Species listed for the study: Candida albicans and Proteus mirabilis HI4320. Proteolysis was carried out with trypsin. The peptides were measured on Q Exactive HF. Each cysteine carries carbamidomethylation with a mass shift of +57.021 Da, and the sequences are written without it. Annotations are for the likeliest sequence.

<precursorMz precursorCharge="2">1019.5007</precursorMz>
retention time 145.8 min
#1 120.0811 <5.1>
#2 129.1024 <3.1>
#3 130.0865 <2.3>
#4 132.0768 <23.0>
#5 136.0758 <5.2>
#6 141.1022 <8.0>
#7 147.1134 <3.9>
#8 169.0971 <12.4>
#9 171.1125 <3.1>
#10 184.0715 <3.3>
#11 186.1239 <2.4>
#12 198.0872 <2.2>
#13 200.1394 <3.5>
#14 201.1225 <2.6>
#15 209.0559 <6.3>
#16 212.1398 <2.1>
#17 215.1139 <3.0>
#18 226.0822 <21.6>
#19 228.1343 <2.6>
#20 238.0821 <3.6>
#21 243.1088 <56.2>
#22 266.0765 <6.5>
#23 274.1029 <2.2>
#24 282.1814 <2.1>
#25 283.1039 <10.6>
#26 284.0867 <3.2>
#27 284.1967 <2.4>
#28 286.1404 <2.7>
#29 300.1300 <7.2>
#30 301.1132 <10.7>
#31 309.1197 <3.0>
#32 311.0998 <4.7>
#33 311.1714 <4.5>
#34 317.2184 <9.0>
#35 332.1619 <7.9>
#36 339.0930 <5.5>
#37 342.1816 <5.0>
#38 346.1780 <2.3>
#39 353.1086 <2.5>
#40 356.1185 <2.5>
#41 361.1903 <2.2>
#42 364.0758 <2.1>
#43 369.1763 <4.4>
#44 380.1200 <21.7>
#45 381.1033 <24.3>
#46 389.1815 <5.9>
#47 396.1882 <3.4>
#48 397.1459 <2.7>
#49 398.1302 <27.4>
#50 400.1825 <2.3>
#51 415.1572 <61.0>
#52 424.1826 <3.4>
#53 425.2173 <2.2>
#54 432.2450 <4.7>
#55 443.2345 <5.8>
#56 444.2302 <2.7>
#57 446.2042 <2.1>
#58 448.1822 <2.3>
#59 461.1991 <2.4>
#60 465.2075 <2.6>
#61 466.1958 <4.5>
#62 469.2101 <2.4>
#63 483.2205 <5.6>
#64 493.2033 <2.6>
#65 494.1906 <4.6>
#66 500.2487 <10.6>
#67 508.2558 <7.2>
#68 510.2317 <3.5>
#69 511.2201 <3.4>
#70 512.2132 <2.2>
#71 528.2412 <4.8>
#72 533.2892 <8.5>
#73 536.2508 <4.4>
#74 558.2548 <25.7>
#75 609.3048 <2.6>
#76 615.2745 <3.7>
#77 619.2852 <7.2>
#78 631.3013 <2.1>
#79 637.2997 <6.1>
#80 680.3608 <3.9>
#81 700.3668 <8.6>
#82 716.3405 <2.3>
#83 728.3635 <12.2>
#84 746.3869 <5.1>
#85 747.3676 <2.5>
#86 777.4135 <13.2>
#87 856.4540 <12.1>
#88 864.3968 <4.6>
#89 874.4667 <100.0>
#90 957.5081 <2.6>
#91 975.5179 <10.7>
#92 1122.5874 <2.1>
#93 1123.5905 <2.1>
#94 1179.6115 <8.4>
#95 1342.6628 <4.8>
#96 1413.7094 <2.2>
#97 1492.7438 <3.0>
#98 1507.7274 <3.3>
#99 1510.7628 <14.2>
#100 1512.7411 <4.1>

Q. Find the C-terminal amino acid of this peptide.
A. Lysine [K].

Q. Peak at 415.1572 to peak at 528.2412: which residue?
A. Gap of 113.0840 observed, consistent with residue mass 113.0841 for leucine or isoleucine (L/I).

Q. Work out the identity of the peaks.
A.
| m/z | ion |
|---|---|
| 147.11 | y1 +K |
| 317.22 | y3 +GI |
| 432.25 | y4 +D |
| 533.29 | y5 +T |
| 680.36 | y6 +F |
| 777.41 | y7 +P |
| 874.47 | y8 +P |
| 975.52 | y9 +T |
| 1122.59 | y10 +F |
| 1179.61 | y11 +G |
| 1342.66 | y12 +Y |
| 1413.71 | y13 +A |
| 1510.76 | y14 +P |
| 243.11 | b2 +NQ |
| 300.13 | b3 +G |
| 415.16 | b4 +D |
| 528.24 | b5 +I |
| 129.10 | y1-H2O |
| 130.09 | y1-NH3 |
| 856.45 | y8-H2O |
| 957.51 | y9-H2O |
| 1492.74 | y14-H2O |
| 747.37 | y14-NH3++ |
| 226.08 | b2-NH3 |
| 283.10 | b3-NH3 |
| 397.15 | b4-H2O |
| 398.13 | b4-NH3 |
| 510.23 | b5-H2O |
| 511.22 | b5-NH3 |
| 215.11 | a2 |
| 500.25 | a5 |
| 141.10 | int. PA-CO |
| 169.10 | int. PA |
| 171.11 | int. GI |
| 274.10 | int. TDG |
| 282.18 | int. IPA |
| 286.14 | int. GDI |
| 301.11 | int. QGD |
| 332.16 | int. PAY |
| 342.18 | int. PPF |
| 346.18 | int. FTP |
| 389.18 | int. PAYG |
| 469.21 | int. YGFT |
| 536.25 | int. PAYGF |
| 558.25 | int. PPFTD |
| 615.27 | int. PPFTDG |
| 637.30 | int. PAYGFT |
| 120.08 | imm. F |
| 136.08 | imm. Y |
| 1123.59 | y10 M+1 |

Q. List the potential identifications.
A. NQGDIPAYGFTPPFTDGIK
Match confidence: near certain, 99%

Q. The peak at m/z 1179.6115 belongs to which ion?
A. The ion y11 accounts for m/z 1179.6115: the last 11 residues (GFTPPFTDGIK), charge 1+.

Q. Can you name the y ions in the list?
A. y1, y3, y4, y5, y6, y7, y8, y9, y10, y11, y12, y13 and y14.